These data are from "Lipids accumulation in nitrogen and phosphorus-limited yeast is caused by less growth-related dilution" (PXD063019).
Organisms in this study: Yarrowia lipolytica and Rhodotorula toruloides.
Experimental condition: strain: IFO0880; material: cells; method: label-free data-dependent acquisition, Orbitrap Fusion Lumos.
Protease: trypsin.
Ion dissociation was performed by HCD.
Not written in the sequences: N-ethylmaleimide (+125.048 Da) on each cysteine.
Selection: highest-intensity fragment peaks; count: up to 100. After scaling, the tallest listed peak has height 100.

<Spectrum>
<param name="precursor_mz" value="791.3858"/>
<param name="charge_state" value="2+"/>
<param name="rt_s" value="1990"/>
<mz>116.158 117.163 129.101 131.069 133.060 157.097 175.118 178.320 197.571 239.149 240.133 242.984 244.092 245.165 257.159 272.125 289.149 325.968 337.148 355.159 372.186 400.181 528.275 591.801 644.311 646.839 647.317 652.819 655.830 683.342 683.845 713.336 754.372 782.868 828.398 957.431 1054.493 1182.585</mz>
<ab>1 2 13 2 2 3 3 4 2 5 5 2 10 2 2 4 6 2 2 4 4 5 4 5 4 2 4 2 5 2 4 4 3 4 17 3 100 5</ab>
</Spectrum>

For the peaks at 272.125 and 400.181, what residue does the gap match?
The gap is 128.056, which matches glutamine (Q), residue mass 128.059.

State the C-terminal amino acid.
Arginine, R.

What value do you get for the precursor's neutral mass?
1580.757 Da, the result of (m/z minus 1.00728) times 2.

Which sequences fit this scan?
- GVDQKPEPSPWGER	confident

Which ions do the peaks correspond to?
1054.49 y(9); 828.40 y(7); 129.10 a(2); 244.09 int. DQ; 400.18 b(4); 591.80 y(10)²⁺; 1182.59 y(10); 655.83 y(11)²⁺; 713.34 y(12)²⁺; 782.87 precursor-NH3²⁺; 372.19 a(4); 272.13 b(3); 647.32 y(11)-NH3²⁺; 644.31 y(5); 528.28 b(5); 754.37 b(7); 157.10 b(2); 957.43 y(8); 175.12 y(1); 257.16 int. QK